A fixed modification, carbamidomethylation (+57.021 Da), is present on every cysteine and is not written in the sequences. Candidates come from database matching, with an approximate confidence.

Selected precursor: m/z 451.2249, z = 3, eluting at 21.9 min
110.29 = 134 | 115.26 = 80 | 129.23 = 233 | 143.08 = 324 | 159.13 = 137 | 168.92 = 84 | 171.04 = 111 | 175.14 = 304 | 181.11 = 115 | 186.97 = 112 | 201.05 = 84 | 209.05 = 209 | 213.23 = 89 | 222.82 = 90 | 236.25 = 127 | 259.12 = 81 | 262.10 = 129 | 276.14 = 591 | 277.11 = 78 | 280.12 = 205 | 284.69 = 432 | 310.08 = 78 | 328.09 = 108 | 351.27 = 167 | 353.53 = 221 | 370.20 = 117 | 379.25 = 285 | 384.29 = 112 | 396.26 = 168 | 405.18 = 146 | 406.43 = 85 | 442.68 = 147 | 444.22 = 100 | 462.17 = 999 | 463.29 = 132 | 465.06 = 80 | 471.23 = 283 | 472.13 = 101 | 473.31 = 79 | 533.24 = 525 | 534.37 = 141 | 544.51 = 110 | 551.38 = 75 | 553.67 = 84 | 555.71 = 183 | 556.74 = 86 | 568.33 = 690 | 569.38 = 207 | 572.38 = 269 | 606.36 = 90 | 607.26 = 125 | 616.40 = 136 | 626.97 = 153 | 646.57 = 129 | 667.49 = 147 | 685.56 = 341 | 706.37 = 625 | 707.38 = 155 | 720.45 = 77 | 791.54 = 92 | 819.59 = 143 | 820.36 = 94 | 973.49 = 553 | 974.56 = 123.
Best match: VAAHPDDLAGETR
Est. probability: 0.99
PTMs: none | Molecular formula: C56H90N18O21 | Monoisotopic mass: 1350.6528 Da | Error: +0.1 ppm | Backbone bonds with an ion: 10 of 12
Peak identities: 175.14 y1; 276.14 y2; 405.18 y3; 462.17 y4; 533.24 y5; 973.49 y9; 555.71 y10(2+); 626.97 y12(2+); 171.04 b2; 379.25 b4; 706.37 b7; 259.12 y2-NH3; 444.22 y4-H2O; 143.08 a2; 351.27 a4; 463.29 y4 isotope; 534.37 y5 isotope; 707.38 b7 isotope; 974.56 y9 isotope

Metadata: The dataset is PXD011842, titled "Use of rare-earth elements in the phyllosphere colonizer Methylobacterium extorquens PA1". Source species: Methylorubrum extorquens PA1. Experimental condition: strain: PA1; material: bacterial cells. Enzymatic digestion was performed using trypsin. Recorded with HCD fragmentation (instrument: Orbitrap Fusion). The fragment scans are low resolution (about ±0.5 m/z).